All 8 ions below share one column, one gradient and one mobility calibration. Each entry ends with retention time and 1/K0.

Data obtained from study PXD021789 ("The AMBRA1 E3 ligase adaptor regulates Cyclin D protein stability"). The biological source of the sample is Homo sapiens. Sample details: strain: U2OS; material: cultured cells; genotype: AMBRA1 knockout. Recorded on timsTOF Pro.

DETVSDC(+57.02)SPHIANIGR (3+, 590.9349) RT 14.0 min; 1/K0 = 0.877
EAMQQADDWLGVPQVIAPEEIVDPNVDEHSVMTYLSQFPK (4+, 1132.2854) RT 40.1 min; 1/K0 = 1.131
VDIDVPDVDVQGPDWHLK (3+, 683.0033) RT 25.7 min; 1/K0 = 0.924
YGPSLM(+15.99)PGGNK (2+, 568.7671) RT 9.7 min; 1/K0 = 0.861
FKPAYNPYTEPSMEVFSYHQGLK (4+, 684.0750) RT 22.9 min; 1/K0 = 0.946
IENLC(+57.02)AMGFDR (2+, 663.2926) RT 19.3 min; 1/K0 = 0.959
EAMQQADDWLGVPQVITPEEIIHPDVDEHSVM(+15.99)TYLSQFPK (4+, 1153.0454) RT 37.1 min; 1/K0 = 1.176
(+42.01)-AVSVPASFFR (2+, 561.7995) RT 18.4 min; 1/K0 = 0.891